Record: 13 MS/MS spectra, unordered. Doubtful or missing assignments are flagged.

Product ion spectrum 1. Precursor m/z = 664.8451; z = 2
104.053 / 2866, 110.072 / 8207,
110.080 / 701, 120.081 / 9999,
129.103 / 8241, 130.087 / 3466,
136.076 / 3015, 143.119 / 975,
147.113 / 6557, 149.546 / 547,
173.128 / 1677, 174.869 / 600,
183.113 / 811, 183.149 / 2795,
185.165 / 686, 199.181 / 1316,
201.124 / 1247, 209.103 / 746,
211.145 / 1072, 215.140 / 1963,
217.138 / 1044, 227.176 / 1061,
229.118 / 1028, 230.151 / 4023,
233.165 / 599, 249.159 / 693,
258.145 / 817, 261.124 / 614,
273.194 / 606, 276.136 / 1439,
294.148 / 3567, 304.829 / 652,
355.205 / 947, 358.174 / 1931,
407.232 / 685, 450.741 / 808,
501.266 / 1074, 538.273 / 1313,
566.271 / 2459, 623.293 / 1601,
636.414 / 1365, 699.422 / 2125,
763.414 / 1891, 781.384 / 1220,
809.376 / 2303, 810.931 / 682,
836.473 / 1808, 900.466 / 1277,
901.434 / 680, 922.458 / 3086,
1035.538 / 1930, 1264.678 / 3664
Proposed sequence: (-17.03)-QVFAHGWLLM(+15.99)K (0.99)
Chemical formula: C64H93N15O14S | Error: +0.7 ppm | Protein match: Methionine--tRNA ligase (metG, P37465) | Residues: 298-308 | Neutral mass: 1327.676 Da
Assignments: 147.113 = y(1)+ +K; 294.148 = y(2)+ +M(+15.99); 407.232 = y(3)+ +L; 763.414 = y(6)+ +GWL; 900.466 = y(7)+ +H; 450.741 = y(7)++; 358.174 = b(3)+ +(-17.03)-QVF; 566.271 = b(5)+ +AH; 623.293 = b(6)+ +G; 809.376 = b(7)+ +W; 922.458 = b(8)+ +L; 1035.538 = b(9)+ +L; 129.103 = y(1)-H2O+; 130.087 = y(1)-NH3+; 230.151 = y(2)-CH4SO+; 276.136 = y(2)-H2O+; 699.422 = y(6)-CH4SO+; 836.473 = y(7)-CH4SO+; 183.113 = a(2)+; 538.273 = a(5)+; 199.181 = LL-CO internal; 209.103 = AH internal; 227.176 = LL internal; 261.124 = LM(+15.99) internal; 104.053 = imm. M; 110.072 = imm. H; 120.081 = imm. F

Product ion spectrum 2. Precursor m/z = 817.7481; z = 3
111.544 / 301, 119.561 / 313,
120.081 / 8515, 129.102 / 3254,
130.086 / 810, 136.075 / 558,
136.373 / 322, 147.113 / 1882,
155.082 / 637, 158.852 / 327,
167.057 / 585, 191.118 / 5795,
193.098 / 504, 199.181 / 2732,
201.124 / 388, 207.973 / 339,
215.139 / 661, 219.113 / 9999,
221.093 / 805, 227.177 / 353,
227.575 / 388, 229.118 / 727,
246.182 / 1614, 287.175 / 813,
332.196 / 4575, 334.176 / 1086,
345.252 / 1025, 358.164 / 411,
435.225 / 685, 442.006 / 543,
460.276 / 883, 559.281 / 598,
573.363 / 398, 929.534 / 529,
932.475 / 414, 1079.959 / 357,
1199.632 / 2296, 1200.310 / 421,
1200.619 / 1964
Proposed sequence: FALIDESKVDQEM(+15.99)LDQIDVVK (0.90)
Chemical formula: C107H175N25O38S | Error: -1.1 ppm | Protein match: PTS system trehalose-specific EIIBC component (treP, P39794) | Residues: 33-53 | Neutral mass: 2450.222 Da
Assignments: 147.113 = y(1)+ +K; 246.182 = y(2)+ +V; 345.252 = y(3)+ +V; 460.276 = y(4)+ +D; 573.363 = y(5)+ +I; 929.534 = y(8)+ +LDQ; 219.113 = b(2)+ +FA; 332.196 = b(3)+ +L; 129.102 = y(1)-H2O+; 130.086 = y(1)-NH3+; 191.118 = a(2)+; 199.181 = LI-CO internal; 201.124 = ID-CO internal; 227.177 = LI internal; 229.118 = ID internal; 358.164 = IDE internal; 120.081 = imm. F

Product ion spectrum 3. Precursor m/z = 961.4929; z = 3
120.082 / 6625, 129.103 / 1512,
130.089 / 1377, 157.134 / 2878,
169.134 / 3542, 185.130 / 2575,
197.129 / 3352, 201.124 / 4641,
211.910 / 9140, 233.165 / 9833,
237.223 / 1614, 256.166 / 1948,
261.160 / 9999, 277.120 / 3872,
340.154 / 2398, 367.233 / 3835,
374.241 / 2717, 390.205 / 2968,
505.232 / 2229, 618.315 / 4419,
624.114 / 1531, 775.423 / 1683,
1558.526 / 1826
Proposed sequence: IFELDIPVLGIC[+71.0371]YGMQLMTHYLGGK (0.60)
Neutral mass: 2881.457 Da
Assignments: 374.241 = y(4)+; 261.160 = b(2)+ +IF; 390.205 = b(3)+ +E; 618.315 = b(5)+ +LD; 129.103 = y(1)-H2O+; 130.089 = y(1)-NH3+; 233.165 = a(2)+; 169.134 = PV-CO internal; 197.129 = PV internal; 277.120 = FE internal; 367.233 = PVLG internal; 505.232 = FELD internal; 120.082 = imm. F

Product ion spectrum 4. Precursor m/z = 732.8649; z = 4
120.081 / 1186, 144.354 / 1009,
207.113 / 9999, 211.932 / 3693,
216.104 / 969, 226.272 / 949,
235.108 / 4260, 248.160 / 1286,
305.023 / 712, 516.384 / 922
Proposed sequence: SFLTSAETLIHGDLHTGSIFASEHETK (0.60)
Neutral mass: 2927.430 Da
Assignments: 248.160 = y(2)+ +TK; 235.108 = b(2)+ +SF; 207.113 = a(2)+; 120.081 = imm. F

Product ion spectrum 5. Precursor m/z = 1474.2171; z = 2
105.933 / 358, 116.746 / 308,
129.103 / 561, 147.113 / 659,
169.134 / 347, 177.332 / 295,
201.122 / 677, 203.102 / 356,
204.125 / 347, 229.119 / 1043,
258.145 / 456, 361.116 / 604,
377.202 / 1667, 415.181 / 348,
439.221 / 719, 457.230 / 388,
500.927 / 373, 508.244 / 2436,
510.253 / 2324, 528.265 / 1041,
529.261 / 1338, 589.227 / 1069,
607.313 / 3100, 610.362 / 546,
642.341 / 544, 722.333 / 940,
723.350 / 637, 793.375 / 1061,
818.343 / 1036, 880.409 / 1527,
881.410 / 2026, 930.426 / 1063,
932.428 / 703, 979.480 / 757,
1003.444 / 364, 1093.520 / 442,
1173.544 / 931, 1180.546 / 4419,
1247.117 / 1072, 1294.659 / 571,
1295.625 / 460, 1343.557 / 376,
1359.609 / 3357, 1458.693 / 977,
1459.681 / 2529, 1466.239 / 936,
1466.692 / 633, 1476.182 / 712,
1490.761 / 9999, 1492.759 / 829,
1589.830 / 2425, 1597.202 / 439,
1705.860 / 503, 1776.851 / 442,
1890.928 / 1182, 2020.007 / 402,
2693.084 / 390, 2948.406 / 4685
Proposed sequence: EVLDAC[+71.0371]DIKDADVPVISNVSADVMTEK (0.90)
Protein match: Malonyl CoA-acyl carrier protein transacylase (fabD, P71019) | Residues: 214-240 | Neutral mass: 2946.420 Da
Assignments: 147.113 = y(1)+ +K; 377.202 = y(3)+ +TE; 508.244 = y(4)+ +M; 607.313 = y(5)+ +V; 722.333 = y(6)+ +D; 793.375 = y(7)+ +A; 880.409 = y(8)+ +S; 979.480 = y(9)+ +V; 1093.520 = y(10)+ +N; 1180.546 = y(11)+ +S; 229.119 = b(2)+ +EV; 457.230 = b(4)+ +LD; 528.265 = b(5)+ +A; 930.426 = b(8)+ +C[+71.0371]DI; 1173.544 = b(10)+ +KD; 1359.609 = b(12)+ +AD; 1458.693 = b(13)+ +V; 129.103 = y(1)-H2O+; 258.145 = y(2)-H2O+; 439.221 = b(4)-H2O+; 510.253 = b(5)-H2O+; 201.122 = a(2)+; 361.116 = DAC[+71.0371] internal

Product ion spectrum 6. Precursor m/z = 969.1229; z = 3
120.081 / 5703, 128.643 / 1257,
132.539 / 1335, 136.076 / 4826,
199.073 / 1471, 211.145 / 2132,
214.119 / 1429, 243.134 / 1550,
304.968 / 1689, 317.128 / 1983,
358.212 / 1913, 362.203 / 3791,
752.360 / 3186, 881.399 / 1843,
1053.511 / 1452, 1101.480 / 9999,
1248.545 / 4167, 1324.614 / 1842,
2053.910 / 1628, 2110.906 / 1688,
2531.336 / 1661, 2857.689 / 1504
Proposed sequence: VNC[+71.0371]AALSENLLESELFGYEDGAFSGAK (0.60)
Neutral mass: 2904.347 Da
Assignments: 362.203 = y(4)+; 752.360 = y(8)+; 881.399 = y(9)+ +E; 1101.480 = y(11)+ +GY; 1248.545 = y(12)+ +F; 214.119 = b(2)+ +VN; 243.134 = LE internal; 317.128 = C[+71.0371]AA internal; 120.081 = imm. F; 136.076 = imm. Y

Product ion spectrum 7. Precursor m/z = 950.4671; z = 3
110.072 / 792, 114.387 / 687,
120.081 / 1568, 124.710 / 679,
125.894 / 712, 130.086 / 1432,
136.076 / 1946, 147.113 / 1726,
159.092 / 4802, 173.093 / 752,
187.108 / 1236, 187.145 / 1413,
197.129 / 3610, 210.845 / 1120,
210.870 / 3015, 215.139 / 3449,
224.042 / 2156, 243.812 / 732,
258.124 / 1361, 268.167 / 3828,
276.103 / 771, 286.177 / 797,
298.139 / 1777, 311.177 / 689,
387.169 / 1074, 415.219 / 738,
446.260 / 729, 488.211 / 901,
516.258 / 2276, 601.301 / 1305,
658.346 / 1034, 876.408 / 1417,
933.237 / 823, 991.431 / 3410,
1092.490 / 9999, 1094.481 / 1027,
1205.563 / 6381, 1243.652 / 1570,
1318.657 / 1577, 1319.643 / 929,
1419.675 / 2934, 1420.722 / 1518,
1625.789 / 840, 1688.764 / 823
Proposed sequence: LTAWELM(+15.99)QGGIDVTLITDSMAAHTMK (0.90)
Chemical formula: C123H201N31O40S3 | Error: -0.5 ppm | Protein match: Methylthioribose-1-phosphate isomerase (mtnA, O31662) | Residues: 203-228 | Neutral mass: 2848.379 Da
Assignments: 147.113 = y(1)+ +K; 516.258 = y(4)+ +HTM; 658.346 = y(6)+ +AA; 876.408 = y(8)+ +SM; 991.431 = y(9)+ +D; 1092.490 = y(10)+ +T; 1205.563 = y(11)+ +I; 1318.657 = y(12)+ +L; 1419.675 = y(13)+ +T; 215.139 = b(2)+ +LT; 286.177 = b(3)+ +A; 601.301 = b(5)+ +WE; 130.086 = y(1)-NH3+; 197.129 = b(2)-H2O+; 268.167 = b(3)-H2O+; 187.145 = a(2)+; 173.093 = TA internal; 258.124 = AW internal; 276.103 = M(+15.99)Q internal; 387.169 = AWE internal; 110.072 = imm. H; 159.092 = imm. W

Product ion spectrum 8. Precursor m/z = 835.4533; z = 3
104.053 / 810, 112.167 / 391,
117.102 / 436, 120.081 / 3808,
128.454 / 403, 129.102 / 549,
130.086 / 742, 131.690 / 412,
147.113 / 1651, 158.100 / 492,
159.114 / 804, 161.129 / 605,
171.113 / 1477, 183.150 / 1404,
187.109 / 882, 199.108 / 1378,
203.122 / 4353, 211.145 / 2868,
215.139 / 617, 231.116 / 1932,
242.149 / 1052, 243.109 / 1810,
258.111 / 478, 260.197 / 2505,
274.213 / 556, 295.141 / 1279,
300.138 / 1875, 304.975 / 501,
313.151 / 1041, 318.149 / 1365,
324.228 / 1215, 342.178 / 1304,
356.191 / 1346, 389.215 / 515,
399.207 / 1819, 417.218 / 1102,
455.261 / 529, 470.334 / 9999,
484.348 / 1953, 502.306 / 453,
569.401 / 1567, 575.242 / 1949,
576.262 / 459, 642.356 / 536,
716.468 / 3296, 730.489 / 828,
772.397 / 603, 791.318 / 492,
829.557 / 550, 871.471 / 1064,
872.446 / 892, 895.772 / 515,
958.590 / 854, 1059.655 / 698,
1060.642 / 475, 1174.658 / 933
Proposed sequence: MVSVIQNVPTNFDTDLFIPIIK (0.99)
Chemical formula: C116H186N26O33S | Error: -0.6 ppm | Protein match: Alanine--tRNA ligase (alaS, A0AAX3RU01) | Residues: 234-255 | Neutral mass: 2503.338 Da
Assignments: 147.113 = y(1)+ +K; 260.197 = y(2)+ +I; 470.334 = y(4)+ +PI; 730.489 = y(6)+ +FI; 958.590 = y(8)+ +DL; 1059.655 = y(9)+ +T; 1174.658 = y(10)+ +D; 231.116 = b(2)+ +MV; 318.149 = b(3)+ +S; 417.218 = b(4)+ +V; 772.397 = b(7)+ +IQN; 871.471 = b(8)+ +V; 129.102 = y(1)-H2O+; 130.086 = y(1)-NH3+; 300.138 = b(3)-H2O+; 399.207 = b(4)-H2O+; 203.122 = a(2)+; 159.114 = VS-CO internal; 171.113 = PT-CO internal; 183.150 = IP-CO internal; 187.109 = VS internal; 199.108 = PT internal; 211.145 = IP internal; 242.149 = IQ internal; 243.109 = QN internal; 295.141 = PTN-H2O internal; 313.151 = PTN internal; 324.228 = IPI internal; 342.178 = QNV internal; 356.191 = IQN internal; 455.261 = VIQN internal; 104.053 = imm. M; 120.081 = imm. F

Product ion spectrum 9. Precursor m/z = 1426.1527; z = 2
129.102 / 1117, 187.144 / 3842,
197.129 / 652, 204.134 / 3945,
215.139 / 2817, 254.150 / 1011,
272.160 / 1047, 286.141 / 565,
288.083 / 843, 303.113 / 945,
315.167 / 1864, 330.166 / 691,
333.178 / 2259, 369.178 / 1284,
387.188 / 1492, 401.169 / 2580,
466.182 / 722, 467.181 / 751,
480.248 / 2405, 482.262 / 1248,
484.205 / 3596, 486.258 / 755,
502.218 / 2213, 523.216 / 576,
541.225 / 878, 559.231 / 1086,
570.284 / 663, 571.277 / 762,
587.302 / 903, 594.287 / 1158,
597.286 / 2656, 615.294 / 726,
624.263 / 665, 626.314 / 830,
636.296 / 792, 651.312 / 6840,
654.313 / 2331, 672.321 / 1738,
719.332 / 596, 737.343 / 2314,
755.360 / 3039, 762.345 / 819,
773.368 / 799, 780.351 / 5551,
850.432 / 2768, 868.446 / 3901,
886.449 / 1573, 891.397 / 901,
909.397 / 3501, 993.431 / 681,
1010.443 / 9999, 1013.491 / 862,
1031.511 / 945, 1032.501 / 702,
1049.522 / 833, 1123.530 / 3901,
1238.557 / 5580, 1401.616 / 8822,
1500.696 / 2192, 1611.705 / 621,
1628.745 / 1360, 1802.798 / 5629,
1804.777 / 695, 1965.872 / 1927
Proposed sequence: TLGDDLGTLYC[+71.0371]QVYDITEEGNFEGK (0.90)
Protein match: Uncharacterized protein YyaL (yyaL, P37512) | Residues: 342-366 | Neutral mass: 2850.291 Da
Assignments: 204.134 = y(2)+ +GK; 333.178 = y(3)+ +E; 480.248 = y(4)+ +F; 594.287 = y(5)+ +N; 651.312 = y(6)+ +G; 780.351 = y(7)+ +E; 909.397 = y(8)+ +E; 1010.443 = y(9)+ +T; 1123.530 = y(10)+ +I; 1238.557 = y(11)+ +D; 1401.616 = y(12)+ +Y; 1500.696 = y(13)+ +V; 1628.745 = y(14)+ +Q; 1802.798 = y(15)+ +C[+71.0371]; 1965.872 = y(16)+ +Y; 215.139 = b(2)+ +TL; 272.160 = b(3)+ +G; 387.188 = b(4)+ +D; 502.218 = b(5)+ +D; 615.294 = b(6)+ +L; 672.321 = b(7)+ +G; 773.368 = b(8)+ +T; 886.449 = b(9)+ +L; 1049.522 = b(10)+ +Y; 129.102 = y(1)-H2O+; 315.167 = y(3)-H2O+; 762.345 = y(7)-H2O+; 891.397 = y(8)-H2O+; 993.431 = y(9)-NH3+; 1611.705 = y(14)-NH3+; 197.129 = b(2)-H2O+; 254.150 = b(3)-H2O+; 369.178 = b(4)-H2O+; 484.205 = b(5)-H2O+; 597.286 = b(6)-H2O+; 654.313 = b(7)-H2O+; 755.360 = b(8)-H2O+; 868.446 = b(9)-H2O+; 1031.511 = b(10)-H2O+; 187.144 = a(2)+; 587.302 = a(6)+; 286.141 = LGD internal; 288.083 = GDD internal; 303.113 = C[+71.0371]Q internal; 330.166 = DIT internal; 401.169 = LGDD internal

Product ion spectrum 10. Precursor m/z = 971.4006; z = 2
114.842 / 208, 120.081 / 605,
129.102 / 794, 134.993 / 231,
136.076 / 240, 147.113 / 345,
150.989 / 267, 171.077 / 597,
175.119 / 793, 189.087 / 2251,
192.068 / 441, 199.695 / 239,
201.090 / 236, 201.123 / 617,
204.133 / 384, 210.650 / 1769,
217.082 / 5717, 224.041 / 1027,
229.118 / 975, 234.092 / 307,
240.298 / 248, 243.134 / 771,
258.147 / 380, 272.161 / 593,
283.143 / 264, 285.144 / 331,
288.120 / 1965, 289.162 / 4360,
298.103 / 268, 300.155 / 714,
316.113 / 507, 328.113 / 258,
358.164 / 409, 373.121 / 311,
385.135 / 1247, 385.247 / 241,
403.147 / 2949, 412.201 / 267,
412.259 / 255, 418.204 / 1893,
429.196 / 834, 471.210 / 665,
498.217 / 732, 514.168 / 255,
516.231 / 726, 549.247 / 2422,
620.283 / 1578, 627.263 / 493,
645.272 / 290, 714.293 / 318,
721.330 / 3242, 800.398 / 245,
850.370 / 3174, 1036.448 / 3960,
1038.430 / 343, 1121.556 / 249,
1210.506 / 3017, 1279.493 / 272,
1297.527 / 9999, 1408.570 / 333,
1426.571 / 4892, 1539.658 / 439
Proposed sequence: SEADLESC[+71.0371]WETAMEGGR (0.90)
Protein match: Formate-dependent phosphoribosylglycinamide formyltransferase (purT, P39771) | Residues: 162-178 | Neutral mass: 1940.787 Da
Assignments: 175.119 = y(1)+ +R; 289.162 = y(3)+ +GG; 418.204 = y(4)+ +E; 549.247 = y(5)+ +M; 620.283 = y(6)+ +A; 721.330 = y(7)+ +T; 850.370 = y(8)+ +E; 1036.448 = y(9)+ +W; 1210.506 = y(10)+ +C[+71.0371]; 1297.527 = y(11)+ +S; 1426.571 = y(12)+ +E; 1539.658 = y(13)+ +L; 217.082 = b(2)+ +SE; 288.120 = b(3)+ +A; 403.147 = b(4)+ +D; 516.231 = b(5)+ +L; 645.272 = b(6)+ +E; 1408.570 = y(12)-H2O+; 385.135 = b(4)-H2O+; 498.217 = b(5)-H2O+; 627.263 = b(6)-H2O+; 714.293 = b(7)-H2O+; 189.087 = a(2)+; 201.123 = DL-CO internal; 229.118 = DL internal; 243.134 = LE internal; 298.103 = EAD-H2O internal; 300.155 = ADL internal; 316.113 = EAD internal; 358.164 = DLE internal; 429.196 = EADL internal

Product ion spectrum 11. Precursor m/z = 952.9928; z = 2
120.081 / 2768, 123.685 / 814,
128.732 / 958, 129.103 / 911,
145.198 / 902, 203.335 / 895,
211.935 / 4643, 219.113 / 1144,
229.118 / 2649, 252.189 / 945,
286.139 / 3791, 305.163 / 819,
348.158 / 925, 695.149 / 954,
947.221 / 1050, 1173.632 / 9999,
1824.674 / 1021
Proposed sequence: VEGVFAEPGSC[+71.0371]ASIAGVLK (0.60)
Neutral mass: 1903.971 Da
Assignments: 1173.632 = y(12)+; 229.118 = b(2)+ +VE; 286.139 = b(3)+ +G; 129.103 = y(1)-H2O+; 219.113 = FA internal; 348.158 = FAE internal; 120.081 = imm. F

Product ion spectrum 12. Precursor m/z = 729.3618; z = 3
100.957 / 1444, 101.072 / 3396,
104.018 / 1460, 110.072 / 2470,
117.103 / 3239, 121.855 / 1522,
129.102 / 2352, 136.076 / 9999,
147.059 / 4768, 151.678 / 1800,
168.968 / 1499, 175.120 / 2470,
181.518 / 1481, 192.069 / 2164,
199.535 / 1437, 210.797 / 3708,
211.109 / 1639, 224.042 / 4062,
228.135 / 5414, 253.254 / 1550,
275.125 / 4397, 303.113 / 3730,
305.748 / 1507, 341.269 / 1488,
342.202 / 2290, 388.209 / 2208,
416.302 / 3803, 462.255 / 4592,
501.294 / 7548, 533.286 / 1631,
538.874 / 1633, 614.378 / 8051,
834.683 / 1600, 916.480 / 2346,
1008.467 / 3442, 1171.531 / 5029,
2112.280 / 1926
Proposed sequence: HHLIIC[+71.0371]QVYDQMTASEVK (0.90)
Protein match: Uncharacterized protein YabN (yabN, P37556) | Residues: 155-172 | Neutral mass: 2185.064 Da
Assignments: 462.255 = y(4)+; 1008.467 = y(9)+; 1171.531 = y(10)+ +Y; 275.125 = b(2)+ +HH; 388.209 = b(3)+ +L; 501.294 = b(4)+ +I; 614.378 = b(5)+ +I; 916.480 = b(7)+ +C[+71.0371]Q; 129.102 = y(1)-H2O+; 228.135 = QV internal; 303.113 = C[+71.0371]Q internal; 101.072 = imm. Q; 110.072 = imm. H; 136.076 = imm. Y

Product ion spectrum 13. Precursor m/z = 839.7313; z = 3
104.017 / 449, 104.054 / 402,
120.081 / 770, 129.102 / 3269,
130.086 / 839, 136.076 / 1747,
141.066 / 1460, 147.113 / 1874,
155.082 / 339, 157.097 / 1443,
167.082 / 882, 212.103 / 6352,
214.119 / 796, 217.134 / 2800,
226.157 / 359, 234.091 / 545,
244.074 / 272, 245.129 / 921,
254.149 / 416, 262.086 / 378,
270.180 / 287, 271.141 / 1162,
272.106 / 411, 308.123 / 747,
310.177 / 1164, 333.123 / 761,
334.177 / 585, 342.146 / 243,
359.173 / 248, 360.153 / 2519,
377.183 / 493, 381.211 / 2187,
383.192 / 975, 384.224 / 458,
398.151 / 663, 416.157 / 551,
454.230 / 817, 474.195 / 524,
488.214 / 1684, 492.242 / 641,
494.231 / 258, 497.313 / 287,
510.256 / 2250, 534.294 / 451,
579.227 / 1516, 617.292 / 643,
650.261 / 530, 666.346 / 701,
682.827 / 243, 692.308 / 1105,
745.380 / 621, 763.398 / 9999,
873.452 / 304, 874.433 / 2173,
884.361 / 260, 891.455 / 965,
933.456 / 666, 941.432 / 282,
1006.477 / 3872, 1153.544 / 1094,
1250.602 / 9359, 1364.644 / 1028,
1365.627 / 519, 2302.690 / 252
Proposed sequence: AC[+71.0371]AM[+15.9949]SGYLLGVNPFDQPGVEAYK (0.90)
Protein match: Glucose-6-phosphate isomerase (pgi, P80860) | Residues: 403-425 | Neutral mass: 2516.172 Da
Assignments: 147.113 = y(1)+ +K; 310.177 = y(2)+ +Y; 381.211 = y(3)+ +A; 510.256 = y(4)+ +E; 666.346 = y(6)+ +GV; 763.398 = y(7)+ +P; 891.455 = y(8)+ +Q; 1006.477 = y(9)+ +D; 1250.602 = y(11)+ +PF; 682.827 = y(12)++ +N; 884.361 = b(8)+; 1153.544 = b(11)+ +LGV; 1364.644 = b(13)+ +NP; 129.102 = y(1)-H2O+; 130.086 = y(1)-NH3+; 492.242 = y(4)-H2O+; 745.380 = y(7)-H2O+; 873.452 = y(8)-H2O+; 874.433 = y(8)-NH3+; 617.292 = y(11)-NH3++; 933.456 = b(9)-CH4SO+; 155.082 = PG internal; 157.097 = GV internal; 212.103 = NP internal; 214.119 = VN internal; 217.134 = PF-CO internal; 245.129 = PF internal; 254.149 = PGV internal; 270.180 = LGV internal; 271.141 = GVN internal; 308.123 = SGY internal; 334.177 = GYL internal; 359.173 = NPF internal; 360.153 = PFD internal; 383.192 = PGVE internal; 384.224 = LGVN internal; 454.230 = PGVEA internal; 474.195 = NPFD internal; 488.214 = PFDQ internal; 104.054 = imm. M; 120.081 = imm. F; 136.076 = imm. Y

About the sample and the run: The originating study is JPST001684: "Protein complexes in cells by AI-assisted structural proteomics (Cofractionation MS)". The material is from Bacillus subtilis subsp. subtilis str. 168. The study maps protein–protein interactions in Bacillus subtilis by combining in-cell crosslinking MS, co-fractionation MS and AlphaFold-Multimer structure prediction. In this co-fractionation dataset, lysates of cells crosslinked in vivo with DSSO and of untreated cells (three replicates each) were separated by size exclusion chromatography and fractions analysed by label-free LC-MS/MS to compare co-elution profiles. Protein cleavage by trypsin. Tandem mass spectra were obtained on Q Exactive.